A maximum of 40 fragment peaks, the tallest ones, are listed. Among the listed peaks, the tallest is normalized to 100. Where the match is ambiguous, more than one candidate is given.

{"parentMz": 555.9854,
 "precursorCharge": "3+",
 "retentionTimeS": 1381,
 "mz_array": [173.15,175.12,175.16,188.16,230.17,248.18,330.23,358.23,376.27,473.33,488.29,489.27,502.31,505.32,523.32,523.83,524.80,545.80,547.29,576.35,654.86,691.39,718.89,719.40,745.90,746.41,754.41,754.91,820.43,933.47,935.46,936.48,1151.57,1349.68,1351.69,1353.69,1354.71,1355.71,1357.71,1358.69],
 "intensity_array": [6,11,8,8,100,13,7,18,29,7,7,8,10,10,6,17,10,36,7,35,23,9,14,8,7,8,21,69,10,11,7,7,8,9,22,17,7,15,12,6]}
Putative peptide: [TMT6plex]-QMK[TMT6plex]EDAEK[TMT6plex]
Certainty: almost certain
Not ruled out: none
PTMs: a TMT 6/10/11-plex tag on the N-terminus, a TMT 6/10/11-plex tag on K3 and a TMT 6/10/11-plex tag on K8
Monoisotopic mass: 1664.9376 Da
Precursor mass error: -1.9 ppm
Matched intensity: 45%
Backbone bonds with an ion: 7 of 7
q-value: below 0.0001
Observed mass: 1664.934 Da
Order not fixed by the main ion series: none
Marked peaks:
  230.17 whole tag
  545.80 b5++
  576.35 y3
  376.27 y1
  654.86 y7++
  358.23 b1
  820.43 y5
  505.32 y2
  691.39 y4
  489.27 b2
  330.23 a1
  488.29 b4++

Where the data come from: Biological source: Homo sapiens. Sample details: strain: SaOS-2; material: osteosarcoma cells; tmt mix: MST4 overexpression and empty vector control, three replicates each. The enzyme used for digestion was trypsin. Fragment spectra were generated by HCD and measured on Orbitrap Fusion.